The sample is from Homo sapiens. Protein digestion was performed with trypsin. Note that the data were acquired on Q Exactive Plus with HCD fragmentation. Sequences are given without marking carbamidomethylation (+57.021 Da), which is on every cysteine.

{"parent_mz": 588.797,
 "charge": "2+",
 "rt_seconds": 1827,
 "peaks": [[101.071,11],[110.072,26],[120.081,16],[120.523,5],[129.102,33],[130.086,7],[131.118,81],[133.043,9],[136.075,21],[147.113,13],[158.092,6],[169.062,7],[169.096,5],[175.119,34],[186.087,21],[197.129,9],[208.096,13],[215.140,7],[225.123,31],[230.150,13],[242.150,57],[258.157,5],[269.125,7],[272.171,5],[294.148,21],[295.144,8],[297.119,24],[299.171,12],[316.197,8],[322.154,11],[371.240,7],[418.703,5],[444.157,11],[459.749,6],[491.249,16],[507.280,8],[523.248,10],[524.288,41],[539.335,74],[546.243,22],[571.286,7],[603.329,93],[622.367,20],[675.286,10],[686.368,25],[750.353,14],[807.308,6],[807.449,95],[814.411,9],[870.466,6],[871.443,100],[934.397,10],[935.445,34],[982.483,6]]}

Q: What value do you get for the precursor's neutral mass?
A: With 1.00728 as the proton mass, (m/z − 1.00728) × 2 = 1175.579 Da.

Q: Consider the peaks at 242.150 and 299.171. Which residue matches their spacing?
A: It works out to 57.021, which fits glycine (G) (residue mass 57.021).

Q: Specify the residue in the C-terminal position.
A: R, that is, arginine.

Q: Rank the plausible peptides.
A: LQGQM[Oxidation]PALM[Oxidation]R
Match confidence: secure

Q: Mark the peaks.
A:
175.119 y1
322.154 y2
603.329 y5
935.445 y8
242.150 b2
299.171 b3
158.092 y1-NH3
258.157 y2-CH4SO
371.240 y3-CH4SO
686.368 y6-CH4SO
871.443 y8-CH4SO
225.123 b2-NH3
101.071 Q immonium